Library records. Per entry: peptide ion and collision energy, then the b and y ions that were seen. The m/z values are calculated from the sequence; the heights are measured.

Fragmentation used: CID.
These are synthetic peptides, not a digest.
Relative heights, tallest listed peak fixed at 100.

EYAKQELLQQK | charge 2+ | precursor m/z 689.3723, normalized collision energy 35
m/z: 275.171 relInt: 18 annotation: y2, m/z: 293.113 relInt: 6 annotation: b2, m/z: 364.150 relInt: 5 annotation: b3, m/z: 403.230 relInt: 18 annotation: y3, m/z: 492.245 relInt: 5 annotation: b4
m/z: 507.801 relInt: 37 annotation: y8^2, m/z: 516.314 relInt: 44 annotation: y4, m/z: 543.319 relInt: 50 annotation: y9^2, m/z: 552.290 relInt: 2 annotation: b9^2, m/z: 616.320 relInt: 6 annotation: b10^2
m/z: 620.304 relInt: 10 annotation: b5, m/z: 624.851 relInt: 54 annotation: y10^2, m/z: 629.398 relInt: 46 annotation: y5, m/z: 749.346 relInt: 12 annotation: b6, m/z: 758.441 relInt: 62 annotation: y6
m/z: 862.430 relInt: 15 annotation: b7, m/z: 886.499 relInt: 100 annotation: y7, m/z: 975.515 relInt: 25 annotation: b8, m/z: 1014.594 relInt: 27 annotation: y8, m/z: 1085.631 relInt: 35 annotation: y9
m/z: 1103.573 relInt: 18 annotation: b9, m/z: 1231.632 relInt: 13 annotation: b10

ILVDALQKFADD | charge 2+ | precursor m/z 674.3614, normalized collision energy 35
m/z: 227.175 relInt: 6 annotation: b2, m/z: 249.072 relInt: 16 annotation: y2, m/z: 320.109 relInt: 5 annotation: y3, m/z: 326.244 relInt: 4 annotation: b3, m/z: 441.271 relInt: 7 annotation: b4
m/z: 454.230 relInt: 1 annotation: y8^2, m/z: 467.177 relInt: 8 annotation: y4, m/z: 512.308 relInt: 6 annotation: b5, m/z: 514.811 relInt: 16 annotation: b9^2, m/z: 550.329 relInt: 23 annotation: b10^2
m/z: 561.277 relInt: 13 annotation: y10^2, m/z: 595.272 relInt: 20 annotation: y5, m/z: 607.843 relInt: 100 annotation: b11^2, m/z: 617.819 relInt: 8 annotation: y11^2, m/z: 625.392 relInt: 16 annotation: b6
m/z: 723.331 relInt: 14 annotation: y6, m/z: 753.451 relInt: 19 annotation: b7, m/z: 836.415 relInt: 12 annotation: y7, m/z: 881.545 relInt: 15 annotation: b8, m/z: 907.452 relInt: 7 annotation: y8
m/z: 1022.479 relInt: 15 annotation: y9, m/z: 1028.614 relInt: 24 annotation: b9, m/z: 1099.651 relInt: 46 annotation: b10, m/z: 1121.547 relInt: 12 annotation: y10, m/z: 1214.678 relInt: 1 annotation: b11

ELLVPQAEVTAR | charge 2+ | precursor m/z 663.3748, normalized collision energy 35
m/z: 243.134 relInt: 6 annotation: b2, m/z: 347.204 relInt: 1 annotation: y3, m/z: 356.218 relInt: 17 annotation: b3, m/z: 436.235 relInt: 17 annotation: y8^2, m/z: 446.272 relInt: 1 annotation: y4
m/z: 455.286 relInt: 21 annotation: b4, m/z: 485.769 relInt: 4 annotation: y9^2, m/z: 542.311 relInt: 1 annotation: y10^2, m/z: 575.315 relInt: 1 annotation: y5, m/z: 646.352 relInt: 2 annotation: y6
m/z: 871.463 relInt: 100 annotation: y8, m/z: 970.532 relInt: 8 annotation: y9, m/z: 1083.616 relInt: 2 annotation: y10

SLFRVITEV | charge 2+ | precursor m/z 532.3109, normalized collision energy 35
m/z: 201.123 relInt: 7 annotation: b2, m/z: 247.129 relInt: 8 annotation: y2, m/z: 348.192 relInt: 54 annotation: b3, m/z: 409.250 relInt: 2 annotation: b7^2, m/z: 432.253 relInt: 3 annotation: y7^2
m/z: 461.261 relInt: 5 annotation: y4, m/z: 473.771 relInt: 69 annotation: b8^2, m/z: 504.293 relInt: 7 annotation: b4, m/z: 560.329 relInt: 4 annotation: y5, m/z: 603.361 relInt: 8 annotation: b5
m/z: 716.445 relInt: 100 annotation: b6, m/z: 817.493 relInt: 34 annotation: b7, m/z: 863.499 relInt: 24 annotation: y7, m/z: 946.536 relInt: 29 annotation: b8

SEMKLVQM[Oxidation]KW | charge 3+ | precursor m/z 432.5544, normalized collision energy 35
m/z: 205.097 relInt: 5 annotation: y1, m/z: 217.082 relInt: 20 annotation: b2, m/z: 304.647 relInt: 3 annotation: y4^2, m/z: 344.689 relInt: 2 annotation: b6^2, m/z: 354.181 relInt: 2 annotation: y5^2
m/z: 408.718 relInt: 2 annotation: b7^2, m/z: 410.723 relInt: 3 annotation: y6^2, m/z: 474.770 relInt: 7 annotation: y7^2, m/z: 476.217 relInt: 1 annotation: b4, m/z: 480.228 relInt: 3 annotation: y3
m/z: 540.291 relInt: 100 annotation: y8^2, m/z: 546.283 relInt: 3 annotation: b9^2, m/z: 589.301 relInt: 2 annotation: b5, m/z: 604.812 relInt: 7 annotation: y9^2, m/z: 608.286 relInt: 6 annotation: y4